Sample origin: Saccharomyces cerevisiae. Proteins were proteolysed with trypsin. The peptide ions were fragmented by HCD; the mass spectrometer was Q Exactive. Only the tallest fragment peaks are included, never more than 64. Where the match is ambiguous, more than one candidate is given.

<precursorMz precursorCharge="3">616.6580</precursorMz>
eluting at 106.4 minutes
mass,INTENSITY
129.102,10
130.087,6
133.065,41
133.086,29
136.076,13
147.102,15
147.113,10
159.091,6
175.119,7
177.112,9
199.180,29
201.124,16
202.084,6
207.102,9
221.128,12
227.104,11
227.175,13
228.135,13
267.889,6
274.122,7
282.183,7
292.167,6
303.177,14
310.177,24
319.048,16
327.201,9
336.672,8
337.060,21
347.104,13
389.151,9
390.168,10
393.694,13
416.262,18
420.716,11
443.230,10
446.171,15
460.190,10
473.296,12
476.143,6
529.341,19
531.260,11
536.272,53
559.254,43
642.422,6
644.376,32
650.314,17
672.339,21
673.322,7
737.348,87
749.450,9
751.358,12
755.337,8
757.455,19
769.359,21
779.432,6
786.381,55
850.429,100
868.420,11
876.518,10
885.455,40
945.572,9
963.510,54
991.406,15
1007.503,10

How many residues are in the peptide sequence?
Residues: 16.

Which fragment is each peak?
129.102 = y1-H2O+; 130.087 = y1-NH3+; 136.076 = immonium Y; 147.113 = y1+; 199.180 = internal LL-CO; 201.124 = internal LS; 202.084 = internal SN; 227.104 = internal PE; 227.175 = internal LL; 228.135 = internal LN; 274.122 = b2+; 292.167 = y2-H2O+; 310.177 = y2+; 327.201 = internal VLN; 347.104 = internal C[Carbamidomethyl]DA; 389.151 = b3+; 390.168 = internal PEY; 446.171 = internal C[Carbamidomethyl]DAV; 460.190 = b4+; 531.260 = a5+; 536.272 = y4+; 559.254 = b5+; 650.314 = y5+; 672.339 = b6+; 737.348 = y6+; 769.359 = b7-NH3+; 786.381 = b7+; 850.429 = y7+; 868.420 = b8-NH3+; 885.455 = b8+; 963.510 = y8+

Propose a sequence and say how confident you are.
IC[Carbamidomethyl]DAVLNVLLSNPEYK
Match probability: 0.99

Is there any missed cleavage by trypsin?
No, none.

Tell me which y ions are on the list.
y1, y2, y4, y5, y6, y7 and y8.